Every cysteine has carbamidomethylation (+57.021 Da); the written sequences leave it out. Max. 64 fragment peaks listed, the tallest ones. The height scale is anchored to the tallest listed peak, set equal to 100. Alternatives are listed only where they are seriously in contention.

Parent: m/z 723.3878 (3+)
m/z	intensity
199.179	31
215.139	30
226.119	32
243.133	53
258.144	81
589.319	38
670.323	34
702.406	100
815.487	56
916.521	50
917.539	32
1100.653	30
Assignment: SGLEGPQPSSQALTLLAELEK
Probability: 0.90
Mods: none
Cleavages seen: 5 of 20
Stretches of unproven order: S1-L3, E4-Q11, A12-T14, A17-K21
Ion assignments:
215.14 → int. LT
226.12 → int. PQ
243.13 → int. LE
258.14 → b3
589.32 → y5
702.41 → y6
815.49 → y7
1100.65 → y10

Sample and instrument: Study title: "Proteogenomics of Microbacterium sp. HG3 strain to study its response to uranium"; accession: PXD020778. Sample organism: Microbacterium sp. Sample details: strain: HG3. Digested with trypsin. The spectra were recorded on Q Exactive HF.